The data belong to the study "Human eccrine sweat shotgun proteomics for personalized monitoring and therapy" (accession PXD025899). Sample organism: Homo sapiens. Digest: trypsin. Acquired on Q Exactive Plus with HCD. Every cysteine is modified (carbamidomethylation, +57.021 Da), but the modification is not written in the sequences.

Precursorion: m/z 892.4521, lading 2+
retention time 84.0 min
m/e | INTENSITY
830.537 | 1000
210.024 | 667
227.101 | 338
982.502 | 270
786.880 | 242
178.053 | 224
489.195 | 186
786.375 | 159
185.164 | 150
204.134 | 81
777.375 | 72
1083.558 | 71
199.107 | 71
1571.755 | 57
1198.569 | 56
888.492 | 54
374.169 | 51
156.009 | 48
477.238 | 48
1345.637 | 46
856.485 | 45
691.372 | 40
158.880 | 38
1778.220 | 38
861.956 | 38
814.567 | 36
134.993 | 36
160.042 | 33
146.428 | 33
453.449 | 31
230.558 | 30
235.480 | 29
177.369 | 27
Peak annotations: y(2) at 204.134, y(4) at 477.238, y(6) at 691.372, y(9) at 982.502, y(10) at 1083.558, y(11) at 1198.569, y(12) at 1345.637, y(14) at 1571.755, y(14)^2 at 786.375, y(14)-H2O^2 at 777.375, a(2) at 185.164, internal-PEF at 374.169, internal-PEFD at 489.195, y(14)^2 iso1 at 786.880
Proposed peptide: VLPEFDTPGHTLSWGK (confidence 99%)
Modifications: none
Mass error: -2.5 ppm
Intensity explained: 35%
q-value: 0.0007
Source protein: Beta-hexosaminidase subunit beta (HEXB, P07686)
Residues: 285-300
Order not shown by the fragments: V1-L2, P3-E4, P8-H10, T11-L12, S13-W14, G15-K16